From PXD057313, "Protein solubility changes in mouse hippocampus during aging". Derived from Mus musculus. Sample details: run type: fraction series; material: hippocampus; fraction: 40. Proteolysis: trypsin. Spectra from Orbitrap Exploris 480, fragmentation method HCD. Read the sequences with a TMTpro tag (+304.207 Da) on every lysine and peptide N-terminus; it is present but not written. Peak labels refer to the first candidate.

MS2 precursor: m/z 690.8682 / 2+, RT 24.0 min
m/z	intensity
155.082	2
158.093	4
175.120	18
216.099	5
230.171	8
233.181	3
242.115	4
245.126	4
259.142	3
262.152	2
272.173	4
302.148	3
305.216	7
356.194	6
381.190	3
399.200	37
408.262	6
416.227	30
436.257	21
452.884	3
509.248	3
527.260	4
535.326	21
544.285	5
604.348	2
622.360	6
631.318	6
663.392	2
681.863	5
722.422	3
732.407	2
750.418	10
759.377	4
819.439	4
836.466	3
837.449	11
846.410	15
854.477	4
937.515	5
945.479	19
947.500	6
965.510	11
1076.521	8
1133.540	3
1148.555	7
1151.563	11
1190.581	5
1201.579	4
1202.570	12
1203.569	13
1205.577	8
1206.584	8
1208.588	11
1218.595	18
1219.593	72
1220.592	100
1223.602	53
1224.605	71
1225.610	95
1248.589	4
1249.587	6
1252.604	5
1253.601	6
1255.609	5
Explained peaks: y_1-NH3 (158.093), y_1 (175.120), PGS internal (242.115), y_2-NH3 (245.126), y_2 (262.152), y_3-NH3 (302.148), cleaved tag (305.216), y_4-NH3 (399.200), a_1 (408.262), y_4 (416.227), b_1 (436.257), y_5-NH3 (527.260), b_2 (535.326), y_5 (544.285), b_3-H2O (604.348), b_3 (622.360), y_6 (631.318), precursor-H2O^2 (681.863), a_4 (722.422), b_4-H2O (732.407), b_4 (750.418), y_7 (759.377), b_5-H2O (819.439), b_5 (837.449), y_8 (846.410), a_6 (937.515), y_9 (945.479), b_6-H2O (947.500), b_6 (965.510)
Best candidate: MVSQSQPGSR
Probability: 0.99
Matched intensity: 33%; Cleavages seen: 8 of 9; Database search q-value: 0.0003; Protein: CLIP-associating protein 2 (Clasp2, Q8BRT1); Taxon: Mus musculus